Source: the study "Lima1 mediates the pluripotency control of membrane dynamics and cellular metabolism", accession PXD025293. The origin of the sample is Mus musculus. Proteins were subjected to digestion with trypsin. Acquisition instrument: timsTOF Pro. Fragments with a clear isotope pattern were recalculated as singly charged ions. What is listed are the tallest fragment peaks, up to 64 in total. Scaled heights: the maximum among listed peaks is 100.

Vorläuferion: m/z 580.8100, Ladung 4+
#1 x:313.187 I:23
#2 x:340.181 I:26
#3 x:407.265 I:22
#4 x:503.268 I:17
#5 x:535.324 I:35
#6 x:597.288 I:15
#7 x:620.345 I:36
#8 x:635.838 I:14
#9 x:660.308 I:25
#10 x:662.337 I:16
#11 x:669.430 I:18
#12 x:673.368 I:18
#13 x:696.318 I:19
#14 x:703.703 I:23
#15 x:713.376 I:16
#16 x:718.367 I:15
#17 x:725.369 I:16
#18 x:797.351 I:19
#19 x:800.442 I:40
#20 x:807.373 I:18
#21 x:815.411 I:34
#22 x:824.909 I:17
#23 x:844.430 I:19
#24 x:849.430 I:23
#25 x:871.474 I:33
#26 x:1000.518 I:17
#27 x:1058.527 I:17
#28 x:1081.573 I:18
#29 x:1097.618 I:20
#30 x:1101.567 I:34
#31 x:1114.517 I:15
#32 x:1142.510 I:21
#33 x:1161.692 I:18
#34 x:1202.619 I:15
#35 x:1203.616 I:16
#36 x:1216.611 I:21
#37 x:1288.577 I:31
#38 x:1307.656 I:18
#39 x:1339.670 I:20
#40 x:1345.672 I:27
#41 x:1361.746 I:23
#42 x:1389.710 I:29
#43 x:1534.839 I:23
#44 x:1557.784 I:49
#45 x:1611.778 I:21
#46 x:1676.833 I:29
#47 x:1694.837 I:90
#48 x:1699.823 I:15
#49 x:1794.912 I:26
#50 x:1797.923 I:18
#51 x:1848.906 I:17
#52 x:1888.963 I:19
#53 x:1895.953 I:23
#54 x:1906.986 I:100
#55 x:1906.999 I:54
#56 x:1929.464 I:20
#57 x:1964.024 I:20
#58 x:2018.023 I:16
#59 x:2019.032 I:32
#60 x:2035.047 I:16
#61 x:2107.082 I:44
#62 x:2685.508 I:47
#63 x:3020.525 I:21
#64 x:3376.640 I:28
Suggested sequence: TIAQLVHAFHTTEAQHQFLK
Estimated confidence: 99%
Formula: C106H162N30O29
Calculated monoisotopic mass: 2319.2124 Da
Precursor error: -0.6 ppm
Backbone bonds with an ion: 12 of 19
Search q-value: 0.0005
Organism: Mus musculus
Stretches of unproven order: T1-A3, L5-V6, A8-F9, Q15-H16, F18-K20
Peaks accounted for:
int(IAQ): 313.187
y3: 407.265
y4: 535.324
b13++: 725.369
y6: 800.442
y7: 871.474
y8: 1000.518
y9: 1101.567
y10: 1202.619
y10 M+1: 1203.616
y11: 1339.670
y13: 1557.784
y14-H2O: 1676.833
y14: 1694.837
y16-H2O: 1888.963
b17-H2O: 1895.953
y16: 1906.999
y17-NH3: 2018.023
y17-NH3 M+1: 2019.032
y17: 2035.047